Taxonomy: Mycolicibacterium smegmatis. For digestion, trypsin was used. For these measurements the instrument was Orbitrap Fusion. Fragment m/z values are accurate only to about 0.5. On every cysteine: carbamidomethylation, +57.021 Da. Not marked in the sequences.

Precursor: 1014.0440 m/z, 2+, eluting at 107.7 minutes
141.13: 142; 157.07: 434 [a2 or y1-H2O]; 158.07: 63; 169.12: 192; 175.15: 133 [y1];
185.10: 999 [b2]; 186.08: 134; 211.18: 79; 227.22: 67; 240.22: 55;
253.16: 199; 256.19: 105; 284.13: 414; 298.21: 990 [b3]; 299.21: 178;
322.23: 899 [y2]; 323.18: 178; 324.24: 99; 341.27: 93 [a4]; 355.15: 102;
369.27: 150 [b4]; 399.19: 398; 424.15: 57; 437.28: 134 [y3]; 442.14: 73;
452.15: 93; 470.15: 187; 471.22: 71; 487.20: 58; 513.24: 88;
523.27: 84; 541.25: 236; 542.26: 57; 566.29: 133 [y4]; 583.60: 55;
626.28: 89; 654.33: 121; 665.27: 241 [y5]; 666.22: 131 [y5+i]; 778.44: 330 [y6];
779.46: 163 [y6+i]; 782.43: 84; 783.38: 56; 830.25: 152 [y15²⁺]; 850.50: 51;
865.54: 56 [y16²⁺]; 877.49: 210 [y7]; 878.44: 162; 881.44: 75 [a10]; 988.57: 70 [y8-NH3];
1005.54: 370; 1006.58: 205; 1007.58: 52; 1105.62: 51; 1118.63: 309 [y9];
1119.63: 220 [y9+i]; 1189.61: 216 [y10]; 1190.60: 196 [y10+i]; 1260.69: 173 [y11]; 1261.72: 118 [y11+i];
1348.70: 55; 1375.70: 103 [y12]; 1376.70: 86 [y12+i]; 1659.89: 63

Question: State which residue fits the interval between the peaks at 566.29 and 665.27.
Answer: The gap comes to 98.98. The residue that fits is valine (V), residue mass 99.07.

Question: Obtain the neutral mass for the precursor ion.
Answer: 2026.073 Da, obtained as 2 × (m/z − 1.00728).

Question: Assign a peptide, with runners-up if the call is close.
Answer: ALLAPADDAALQVIVEDFR
Probability correct: 99%

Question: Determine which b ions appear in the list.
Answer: b2, b3 and b4.